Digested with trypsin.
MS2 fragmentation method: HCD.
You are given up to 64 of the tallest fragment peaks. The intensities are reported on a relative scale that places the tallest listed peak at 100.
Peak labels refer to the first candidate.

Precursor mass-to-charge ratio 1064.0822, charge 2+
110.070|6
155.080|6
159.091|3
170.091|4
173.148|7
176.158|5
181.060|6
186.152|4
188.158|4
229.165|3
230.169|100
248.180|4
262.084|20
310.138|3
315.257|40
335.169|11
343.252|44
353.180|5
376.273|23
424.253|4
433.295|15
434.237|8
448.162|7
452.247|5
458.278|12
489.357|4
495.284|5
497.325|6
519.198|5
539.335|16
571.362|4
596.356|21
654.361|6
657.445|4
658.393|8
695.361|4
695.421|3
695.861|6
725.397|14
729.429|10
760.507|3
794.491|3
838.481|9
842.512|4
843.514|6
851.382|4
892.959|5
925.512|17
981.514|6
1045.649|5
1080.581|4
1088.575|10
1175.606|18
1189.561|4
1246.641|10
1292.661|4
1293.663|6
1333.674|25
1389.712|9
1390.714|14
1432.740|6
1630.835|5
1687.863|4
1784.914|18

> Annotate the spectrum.
y1 376.273, y2 433.295, y3 596.356, y4 725.397, y5 838.481, y6 925.512, y7 1088.575, y8 1175.606, y9 1246.641, y10 1333.674, y11 1432.740, y13 1630.835, y14 1687.863, y15 1784.914, y15^2 892.959, b1 343.252, b3 497.325, b5 695.421, b6 794.491, a1 315.257, int(PG) 155.080, int(PGPT) 353.180, int(PGPTV) 452.247, cleaved tag 230.169

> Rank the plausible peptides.
[+229.1629]-LPGPTVSASYSLEYGK[+229.1629]
Probability: 0.99